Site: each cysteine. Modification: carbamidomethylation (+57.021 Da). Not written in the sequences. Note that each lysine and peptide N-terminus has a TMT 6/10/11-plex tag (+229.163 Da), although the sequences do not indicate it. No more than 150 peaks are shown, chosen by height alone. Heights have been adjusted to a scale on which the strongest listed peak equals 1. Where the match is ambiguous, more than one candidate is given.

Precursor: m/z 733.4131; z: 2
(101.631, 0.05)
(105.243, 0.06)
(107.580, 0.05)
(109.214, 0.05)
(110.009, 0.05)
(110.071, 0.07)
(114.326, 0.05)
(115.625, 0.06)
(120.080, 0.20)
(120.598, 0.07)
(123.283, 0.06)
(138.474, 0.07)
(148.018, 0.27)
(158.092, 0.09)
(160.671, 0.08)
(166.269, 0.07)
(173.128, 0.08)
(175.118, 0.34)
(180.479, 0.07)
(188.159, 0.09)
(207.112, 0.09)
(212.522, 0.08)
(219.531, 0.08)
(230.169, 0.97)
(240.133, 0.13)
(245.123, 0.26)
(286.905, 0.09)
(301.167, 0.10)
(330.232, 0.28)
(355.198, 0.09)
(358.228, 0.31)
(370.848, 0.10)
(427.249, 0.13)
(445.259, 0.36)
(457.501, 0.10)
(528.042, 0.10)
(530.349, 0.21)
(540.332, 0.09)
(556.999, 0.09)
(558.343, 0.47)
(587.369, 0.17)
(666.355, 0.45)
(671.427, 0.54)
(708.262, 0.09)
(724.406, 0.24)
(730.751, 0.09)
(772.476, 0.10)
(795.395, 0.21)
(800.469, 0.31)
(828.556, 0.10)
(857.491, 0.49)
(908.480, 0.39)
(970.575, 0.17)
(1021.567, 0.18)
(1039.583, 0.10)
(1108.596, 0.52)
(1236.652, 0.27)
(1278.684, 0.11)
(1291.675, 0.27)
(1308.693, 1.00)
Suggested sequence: QSILEGLSFSR
ID confidence: high, 99%
Modified residues: only the fixed ones; Monoisotopic mass: 1464.8139 Da; Precursor error: -1.6 ppm; Bonds covered: 8 of 10; From protein: Constitutive coactivator of PPAR-gamma-like protein 1 (FAM120A, Q6A0A9)
Identified fragments: 230.169 tag ion, 671.427 b4, 1108.596 y10, 857.491 b6, 558.343 b3, 666.355 y6, 908.480 y8, 445.259 b2, 175.118 y1, 800.469 b5, 358.228 b1, 330.232 a1, 245.123 y2-NH3, 724.406 p-H2O++, 530.349 a3, 795.395 y7, 120.080 immonium F, 1021.567 y9, 970.575 b7, 427.249 b2-H2O, 772.476 a5, 540.332 b3-H2O, 158.092 y1-NH3

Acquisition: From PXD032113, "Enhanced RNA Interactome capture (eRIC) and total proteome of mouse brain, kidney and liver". The sample is from Mus musculus. Sample conditions: strain: C57BL/6J; genotype: wild type. Enzymatic digestion was performed using trypsin. Instrument used: Orbitrap Fusion Lumos.